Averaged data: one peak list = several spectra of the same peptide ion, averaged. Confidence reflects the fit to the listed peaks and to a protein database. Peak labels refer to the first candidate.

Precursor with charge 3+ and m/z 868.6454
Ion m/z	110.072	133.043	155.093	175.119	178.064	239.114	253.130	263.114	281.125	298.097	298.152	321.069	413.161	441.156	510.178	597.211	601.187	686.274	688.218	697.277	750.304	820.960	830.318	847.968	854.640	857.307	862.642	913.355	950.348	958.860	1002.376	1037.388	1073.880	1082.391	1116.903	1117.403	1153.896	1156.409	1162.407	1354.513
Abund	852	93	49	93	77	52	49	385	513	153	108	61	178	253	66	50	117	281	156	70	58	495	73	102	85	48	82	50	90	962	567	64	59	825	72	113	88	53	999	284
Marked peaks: 110.07 = imm(H) | 133.04 = imm(C(cam)) | 175.12 = y1 | 253.13 = a2 | 263.11 = b2-H2O | 281.13 = b2 | 298.10 = int HC[+57.0215] | 321.07 = int C[+57.0215]C[+57.0215] | 413.16 = a3 | 441.16 = b3 | 601.19 = b4 | 686.27 = y10^2 | 688.22 = b5 | 697.28 = y5 | 750.30 = y11^2 | 820.96 = y18^3 | 830.32 = y12^2 | 862.64 = precursor-H2O^3 | 950.35 = y14-NH3^2 | 958.86 = y14^2 | 1002.38 = y15^2 | 1073.88 = y16-NH3^2 | 1082.39 = y16^2 | 1153.90 = y17-NH3^2 | 1156.41 = y8-NH3 | 1162.41 = y17^2 | 1354.51 = y10-NH3
Sequences that fit:
  [+42.0106]-THC[+57.0215]C[+57.0215]SPC[+57.0215]C[+57.0215]QPTC[+57.0215]C[+57.0215]RTTC[+57.0215]C[+57.0215]R | 99%
Intensity explained: 89%
Bond coverage: 10 of 18
Residues the ladder does not order: P6-C7, P10-R14, T15-C18

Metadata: Biological source: Homo sapiens. Fragmentation used: HCD.